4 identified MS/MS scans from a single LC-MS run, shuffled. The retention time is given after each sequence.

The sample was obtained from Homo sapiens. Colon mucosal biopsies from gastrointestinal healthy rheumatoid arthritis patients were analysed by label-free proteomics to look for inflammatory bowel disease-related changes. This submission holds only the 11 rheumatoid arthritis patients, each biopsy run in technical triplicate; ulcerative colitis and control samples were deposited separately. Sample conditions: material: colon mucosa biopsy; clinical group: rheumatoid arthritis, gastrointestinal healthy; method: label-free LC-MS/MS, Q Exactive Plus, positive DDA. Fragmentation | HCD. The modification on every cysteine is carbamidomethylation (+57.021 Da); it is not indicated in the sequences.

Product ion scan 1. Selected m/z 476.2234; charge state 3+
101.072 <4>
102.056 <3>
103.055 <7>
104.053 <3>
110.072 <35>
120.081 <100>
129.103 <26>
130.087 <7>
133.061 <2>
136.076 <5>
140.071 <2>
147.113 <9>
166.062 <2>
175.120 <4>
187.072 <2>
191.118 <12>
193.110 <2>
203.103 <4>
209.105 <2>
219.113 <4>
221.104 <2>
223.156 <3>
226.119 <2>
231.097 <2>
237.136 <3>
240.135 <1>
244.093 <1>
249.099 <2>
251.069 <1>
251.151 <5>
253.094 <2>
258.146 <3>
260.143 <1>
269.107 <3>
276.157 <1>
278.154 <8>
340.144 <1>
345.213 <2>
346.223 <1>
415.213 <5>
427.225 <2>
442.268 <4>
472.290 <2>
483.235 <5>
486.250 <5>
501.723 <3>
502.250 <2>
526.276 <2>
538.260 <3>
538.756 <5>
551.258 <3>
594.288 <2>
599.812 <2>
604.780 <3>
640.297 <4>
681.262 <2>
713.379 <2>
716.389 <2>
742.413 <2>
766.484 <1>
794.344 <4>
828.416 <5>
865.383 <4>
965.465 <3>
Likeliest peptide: FADQHDNIAHMK
ID confidence: 99%
Ion assignments:
| m/z | ion |
|---|---|
| 101.072 | Imm-Q |
| 104.053 | Imm-M |
| 110.072 | Imm-H |
| 120.081 | Imm-F |
| 129.103 | y1-H2O+ |
| 130.087 | y1-NH3+ |
| 147.113 | y1+ |
| 187.072 | int(AD) |
| 191.118 | a2+ |
| 209.105 | int(AH) |
| 219.113 | b2+ |
| 244.093 | int(DQ) |
| 253.094 | int(HD) |
| 260.143 | y2-H2O+ |
| 269.107 | int(HM) |
| 278.154 | y2+ |
| 340.144 | int(AHM) |
| 415.213 | y3+ |
| 483.235 | y8++ |
| 486.250 | y4+ |
| 538.260 | y9-H2O++ |
| 538.756 | y9-NH3++ |
| 604.780 | y10++ |
| 640.297 | y11++ |
| 713.379 | y6+ |
| 965.465 | y8+ |
Elution time: 29.9 minutes

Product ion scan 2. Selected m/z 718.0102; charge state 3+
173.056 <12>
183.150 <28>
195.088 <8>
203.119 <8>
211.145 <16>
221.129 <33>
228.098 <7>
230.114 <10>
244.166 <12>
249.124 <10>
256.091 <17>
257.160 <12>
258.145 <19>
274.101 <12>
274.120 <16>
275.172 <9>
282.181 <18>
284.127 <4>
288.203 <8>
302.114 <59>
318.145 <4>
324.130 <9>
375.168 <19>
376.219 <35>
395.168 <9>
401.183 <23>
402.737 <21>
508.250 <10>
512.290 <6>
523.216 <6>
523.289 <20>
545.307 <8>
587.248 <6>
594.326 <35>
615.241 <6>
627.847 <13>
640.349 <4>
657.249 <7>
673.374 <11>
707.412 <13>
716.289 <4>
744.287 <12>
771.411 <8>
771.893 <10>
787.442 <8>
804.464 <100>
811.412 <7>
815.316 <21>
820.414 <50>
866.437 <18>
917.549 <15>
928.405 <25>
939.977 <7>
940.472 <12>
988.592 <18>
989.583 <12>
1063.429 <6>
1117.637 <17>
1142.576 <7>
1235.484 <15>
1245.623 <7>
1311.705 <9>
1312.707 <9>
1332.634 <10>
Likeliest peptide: DTFSCMVGHEALPLAFTQK
ID confidence: 90%
Ion assignments:
| m/z | ion |
|---|---|
| 257.160 | y2-H2O+ |
| 258.145 | y2-NH3+ |
| 275.172 | y2+ |
| 282.181 | int(ALP) |
| 324.130 | int(GHE) |
| 376.219 | y3+ |
| 395.168 | int(GHEA) |
| 402.737 | y7++ |
| 523.289 | y4+ |
| 594.326 | y5+ |
| 627.847 | y11++ |
| 707.412 | y6+ |
| 771.411 | y14++ |
| 787.442 | y7-NH3+ |
| 804.464 | y7+ |
| 917.549 | y8+ |
| 988.592 | y9+ |
| 1117.637 | y10+ |
| 1235.484 | b11+ |
| 1311.705 | y12+ |
| 1312.707 | y12+ iso1 |
Elution time: 172.0 minutes

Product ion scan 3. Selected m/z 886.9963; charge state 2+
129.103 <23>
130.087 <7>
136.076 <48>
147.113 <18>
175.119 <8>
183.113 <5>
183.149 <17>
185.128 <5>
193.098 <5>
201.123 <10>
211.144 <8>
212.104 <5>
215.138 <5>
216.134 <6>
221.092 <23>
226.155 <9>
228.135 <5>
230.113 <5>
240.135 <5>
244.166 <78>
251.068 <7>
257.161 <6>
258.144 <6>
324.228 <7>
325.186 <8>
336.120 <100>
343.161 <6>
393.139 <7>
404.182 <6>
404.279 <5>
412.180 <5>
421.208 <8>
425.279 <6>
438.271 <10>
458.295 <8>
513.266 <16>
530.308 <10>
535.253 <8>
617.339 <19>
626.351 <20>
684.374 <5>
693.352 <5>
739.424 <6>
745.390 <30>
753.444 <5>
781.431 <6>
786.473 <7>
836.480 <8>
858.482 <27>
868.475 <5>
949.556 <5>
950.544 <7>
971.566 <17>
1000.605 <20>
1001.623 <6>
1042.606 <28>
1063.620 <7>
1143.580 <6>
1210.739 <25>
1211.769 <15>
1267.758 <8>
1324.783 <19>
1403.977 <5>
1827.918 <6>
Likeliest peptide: YGDLGGPIITTQVTIPK
ID confidence: 99%
Ion assignments:
| m/z | ion |
|---|---|
| 129.103 | y1-H2O+ |
| 130.087 | y1-NH3+ |
| 136.076 | Imm-Y |
| 147.113 | y1+ |
| 183.113 | int(VT-H2O) |
| 183.149 | int(PI-CO) |
| 193.098 | a2+ |
| 201.123 | int(VT) |
| 211.144 | int(PI) |
| 212.104 | int(GGP) |
| 215.138 | int(IT) |
| 221.092 | b2+ |
| 226.155 | y2-H2O+ |
| 228.135 | int(QV) |
| 230.113 | int(TQ) |
| 244.166 | y2+ |
| 324.228 | int(PII) |
| 325.186 | int(LGGP) |
| 336.120 | b3+ |
| 343.161 | int(GDLG) |
| 425.279 | int(PIIT) |
| 458.295 | y4+ |
| 786.473 | y7+ |
| 1000.605 | y9+ |
| 1210.739 | y11+ |
| 1267.758 | y12+ |
| 1324.783 | y13+ |
Elution time: 156.4 minutes

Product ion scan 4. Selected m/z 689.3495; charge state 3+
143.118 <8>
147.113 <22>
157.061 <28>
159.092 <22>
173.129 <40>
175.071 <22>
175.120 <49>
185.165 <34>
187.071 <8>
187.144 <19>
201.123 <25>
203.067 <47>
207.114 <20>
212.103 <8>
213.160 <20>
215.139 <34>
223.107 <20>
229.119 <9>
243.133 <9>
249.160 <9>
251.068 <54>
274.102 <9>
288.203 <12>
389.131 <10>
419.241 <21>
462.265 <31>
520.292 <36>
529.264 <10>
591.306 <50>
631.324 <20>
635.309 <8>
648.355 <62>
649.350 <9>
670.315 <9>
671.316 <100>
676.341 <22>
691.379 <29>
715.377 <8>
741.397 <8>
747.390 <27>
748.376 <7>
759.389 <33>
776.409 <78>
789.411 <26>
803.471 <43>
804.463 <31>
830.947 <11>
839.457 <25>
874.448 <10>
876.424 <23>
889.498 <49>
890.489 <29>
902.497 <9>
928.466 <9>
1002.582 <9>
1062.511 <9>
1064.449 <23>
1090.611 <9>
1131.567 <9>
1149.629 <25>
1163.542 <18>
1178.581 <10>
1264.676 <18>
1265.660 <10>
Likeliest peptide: SDADPSTKDFLLQQTMLR
ID confidence: 99%
Ion assignments:
| m/z | ion |
|---|---|
| 175.071 | a2+ |
| 175.120 | y1+ |
| 203.067 | b2+ |
| 274.102 | b3+ |
| 288.203 | y2+ |
| 389.131 | b4+ |
| 419.241 | y3+ |
| 520.292 | y4+ |
| 529.264 | int(PSTKD) |
| 631.324 | y5-NH3+ |
| 648.355 | y5+ |
| 759.389 | y6-NH3+ |
| 776.409 | y6+ |
| 830.947 | y14-NH3++ |
| 839.457 | y14++ |
| 889.498 | y7+ |
| 1002.582 | y8+ |
| 1064.449 | b10+ |
| 1149.629 | y9+ |
| 1264.676 | y10+ |
Elution time: 143.3 minutes